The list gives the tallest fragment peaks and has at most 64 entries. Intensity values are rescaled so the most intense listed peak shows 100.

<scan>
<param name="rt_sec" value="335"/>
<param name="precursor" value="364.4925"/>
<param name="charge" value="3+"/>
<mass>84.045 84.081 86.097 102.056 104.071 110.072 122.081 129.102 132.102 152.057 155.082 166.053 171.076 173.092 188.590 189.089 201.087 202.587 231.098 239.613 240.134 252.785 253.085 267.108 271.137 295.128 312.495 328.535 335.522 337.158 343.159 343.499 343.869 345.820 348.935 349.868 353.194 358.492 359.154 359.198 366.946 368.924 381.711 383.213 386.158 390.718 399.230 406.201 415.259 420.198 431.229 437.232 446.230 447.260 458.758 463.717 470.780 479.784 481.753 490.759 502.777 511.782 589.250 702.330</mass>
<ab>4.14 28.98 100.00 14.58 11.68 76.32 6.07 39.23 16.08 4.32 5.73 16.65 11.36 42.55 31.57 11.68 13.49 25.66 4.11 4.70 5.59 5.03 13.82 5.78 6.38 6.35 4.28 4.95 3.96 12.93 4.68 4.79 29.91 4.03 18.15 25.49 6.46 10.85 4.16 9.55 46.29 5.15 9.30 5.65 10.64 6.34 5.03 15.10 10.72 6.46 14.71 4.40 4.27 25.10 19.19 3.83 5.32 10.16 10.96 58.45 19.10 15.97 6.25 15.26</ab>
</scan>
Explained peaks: y1 at 166.053, y2 at 253.085, b2 at 267.108, b3 2+ at 202.587, b4 2+ at 231.098, b5 at 589.250, b5 2+ at 295.128, b6 at 702.330, b7 2+ at 420.198, b8 2+ at 463.717, y2-CH4SO at 189.089, b3-H2O at 386.158, b6-NH3 2+ at 343.159, precursor-H2O 3+ at 358.492, E-H2O immonium at 84.045, L/I immonium at 86.097, E immonium at 102.056, H immonium at 110.072
ID: HEHGQLHSM(ox) [very likely, 90%]
Elemental formula: C44H66N16O15S
Precursor mass error: -5.3 ppm
Intensity explained: 34%
Cleavages seen: 7 of 8
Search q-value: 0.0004
Taxon: Homo sapiens

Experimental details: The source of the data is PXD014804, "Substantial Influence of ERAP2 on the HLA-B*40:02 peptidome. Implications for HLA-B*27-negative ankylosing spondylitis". Sampled organism(s): Homo sapiens. Conditions of this sample: strain: HMy2.C1R transfected with HLA-B*40:02; material: B lymphoblastoid cells; extract: HLA class I-bound peptides (W6/32 immunoaffinity, acid elution). Protease treatment was omitted before the peptides were measured. Tandem mass spectra were obtained on Q Exactive by means of HCD fragmentation.